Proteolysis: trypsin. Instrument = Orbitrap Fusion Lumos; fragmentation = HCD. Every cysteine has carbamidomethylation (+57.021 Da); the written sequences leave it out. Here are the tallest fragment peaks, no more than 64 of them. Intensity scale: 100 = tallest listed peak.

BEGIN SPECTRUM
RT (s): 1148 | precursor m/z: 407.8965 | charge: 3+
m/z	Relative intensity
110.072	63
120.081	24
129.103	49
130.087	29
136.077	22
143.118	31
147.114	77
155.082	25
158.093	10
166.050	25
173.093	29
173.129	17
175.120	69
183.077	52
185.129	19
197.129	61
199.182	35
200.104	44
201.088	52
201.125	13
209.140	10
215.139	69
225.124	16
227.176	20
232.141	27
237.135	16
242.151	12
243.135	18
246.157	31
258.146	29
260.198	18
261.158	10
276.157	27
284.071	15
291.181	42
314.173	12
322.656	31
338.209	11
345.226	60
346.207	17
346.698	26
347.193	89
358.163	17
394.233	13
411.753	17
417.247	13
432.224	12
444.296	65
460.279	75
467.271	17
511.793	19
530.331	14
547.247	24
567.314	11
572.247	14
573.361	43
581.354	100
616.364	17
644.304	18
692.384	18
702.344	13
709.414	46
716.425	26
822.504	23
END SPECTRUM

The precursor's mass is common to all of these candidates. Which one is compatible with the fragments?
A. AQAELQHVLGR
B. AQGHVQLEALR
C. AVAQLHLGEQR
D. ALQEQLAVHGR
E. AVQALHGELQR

A, that is, AQAELQHVLGR. Matched b and y ions stand at 11 for A, 4 for B, 3 for C, 3 for D and 1 for E.

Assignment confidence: 99%
Labelled peaks: 110.072 [immonium H], 158.093 [y1-NH3], 175.120 [y1], 183.077 [b2-NH3], 200.104 [b2], 232.141 [y2], 291.181 [y5²⁺], 314.173 [internal-AEL], 345.226 [y3], 346.698 [y6-NH3²⁺], 411.753 [y7²⁺], 444.296 [y4], 467.271 [y8-H2O²⁺], 511.793 [y9²⁺], 567.314 [y10-NH3²⁺], 581.354 [y5], 692.384 [y6-NH3], 709.414 [y6], 822.504 [y7]